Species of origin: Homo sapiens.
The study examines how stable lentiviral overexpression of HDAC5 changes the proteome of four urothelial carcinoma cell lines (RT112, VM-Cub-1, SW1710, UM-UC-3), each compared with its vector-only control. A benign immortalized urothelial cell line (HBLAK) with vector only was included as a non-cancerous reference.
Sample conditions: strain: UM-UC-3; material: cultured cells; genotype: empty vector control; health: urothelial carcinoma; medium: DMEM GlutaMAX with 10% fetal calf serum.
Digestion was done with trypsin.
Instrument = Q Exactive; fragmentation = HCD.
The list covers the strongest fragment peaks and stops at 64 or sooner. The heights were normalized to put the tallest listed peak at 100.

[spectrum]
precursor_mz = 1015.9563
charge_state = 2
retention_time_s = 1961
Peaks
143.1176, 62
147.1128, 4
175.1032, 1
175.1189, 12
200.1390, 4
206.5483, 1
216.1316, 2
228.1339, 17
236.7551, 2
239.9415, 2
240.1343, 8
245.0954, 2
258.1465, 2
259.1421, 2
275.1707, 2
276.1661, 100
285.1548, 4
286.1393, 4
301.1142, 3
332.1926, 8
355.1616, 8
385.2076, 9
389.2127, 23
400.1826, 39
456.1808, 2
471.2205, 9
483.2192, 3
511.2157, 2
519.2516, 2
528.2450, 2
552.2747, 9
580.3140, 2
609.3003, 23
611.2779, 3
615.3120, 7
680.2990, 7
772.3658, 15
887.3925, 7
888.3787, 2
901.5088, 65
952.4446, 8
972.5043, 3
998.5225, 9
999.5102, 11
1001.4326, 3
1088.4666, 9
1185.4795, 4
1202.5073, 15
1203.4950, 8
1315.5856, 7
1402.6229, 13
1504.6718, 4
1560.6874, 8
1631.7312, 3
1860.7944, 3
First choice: (cam)-IGGDAGTSLNSNDYGYGGQK
Confidence in the match: 0.85
Modifications: carbamidomethylation on the N-terminus
Chemical formula: C84H127N25O34
Precursor mass error: +0.2 ppm
Bonds covered: 19 of 19
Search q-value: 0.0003
Protein match: Far upstream element-binding protein 1 (FUBP1, Q96AE4)
Location: 45-64
Protein's organism: Homo sapiens
Stretches of unproven order: none
Interpreted peaks: 143.1176: a1, 147.1128: y1, 200.1390: a2, 228.1339: b2, 258.1465: y2-NH3, 275.1707: y2, 285.1548: b3, 301.1142: int GGDA, 332.1926: y3, 389.2127: y4, 400.1826: b4, 471.2205: b5, 528.2450: b6, 552.2747: y5, 609.3003: y6, 611.2779: b7-H2O, 772.3658: y7, 887.3925: y8, 1001.4326: y9, 1088.4666: y10, 1185.4795: y11-NH3, 1202.5073: y11, 1315.5856: y12, 1402.6229: y13, 1560.6874: y15, 1631.7312: y16, 1860.7944: y19